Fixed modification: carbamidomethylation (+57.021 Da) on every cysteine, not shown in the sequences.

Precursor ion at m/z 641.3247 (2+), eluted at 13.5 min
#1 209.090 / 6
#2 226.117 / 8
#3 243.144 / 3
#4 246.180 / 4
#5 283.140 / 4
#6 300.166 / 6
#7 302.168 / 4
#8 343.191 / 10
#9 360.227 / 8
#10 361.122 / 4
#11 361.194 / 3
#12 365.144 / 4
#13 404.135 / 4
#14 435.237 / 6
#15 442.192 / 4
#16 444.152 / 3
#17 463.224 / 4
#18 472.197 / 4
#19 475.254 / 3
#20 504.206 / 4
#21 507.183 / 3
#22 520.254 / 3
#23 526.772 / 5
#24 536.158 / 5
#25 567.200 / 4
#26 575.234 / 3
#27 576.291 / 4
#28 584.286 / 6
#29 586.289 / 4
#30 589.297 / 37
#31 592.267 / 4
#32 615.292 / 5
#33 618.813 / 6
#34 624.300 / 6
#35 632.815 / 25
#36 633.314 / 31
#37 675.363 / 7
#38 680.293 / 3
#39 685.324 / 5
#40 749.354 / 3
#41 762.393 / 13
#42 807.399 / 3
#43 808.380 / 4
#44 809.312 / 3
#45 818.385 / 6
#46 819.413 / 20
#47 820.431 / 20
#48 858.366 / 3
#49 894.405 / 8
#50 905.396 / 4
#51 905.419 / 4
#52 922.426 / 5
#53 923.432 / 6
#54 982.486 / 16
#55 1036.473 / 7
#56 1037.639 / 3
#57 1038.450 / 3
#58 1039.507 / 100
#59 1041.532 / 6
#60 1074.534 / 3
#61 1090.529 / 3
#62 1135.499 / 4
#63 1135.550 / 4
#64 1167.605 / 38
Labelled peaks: 246.18 [y2 +VK], 360.23 [y3 +N], 475.25 [y4 +D], 675.36 [y6 +SI], 762.39 [y7 +S], 819.41 [y8 +G], 982.49 [y9 +Y], 1039.51 [y10 +G], 1167.61 [y11 +K], 243.14 [b2 +NK], 300.17 [b3 +G], 463.22 [b4 +Y], 520.25 [b5 +G], 807.40 [b8 +SSI], 922.43 [b9 +D], 1036.47 [b10 +N], 1135.55 [b11 +V], 343.19 [y3-NH3], 226.12 [b2-NH3], 283.14 [b3-NH3], 905.40 [b9-NH3], 435.24 [a4], 632.82 [parent-NH3²⁺], 365.14 [internal-GYGS], 633.31 [parent-NH3²⁺ iso1], 923.43 [b9 iso1]
Possible sequences: {"NKGYGSSIDNVK": "near certain"}
PTMs: none
Error: -1.0 ppm
Matched intensity: 62%
Bonds covered: 10 of 11

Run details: This sample is of Flavobacterium johnsoniae origin. Recorded for this sample: medium: CYE medium. Protease used: trypsin. The mass spectrometer was timsTOF Pro.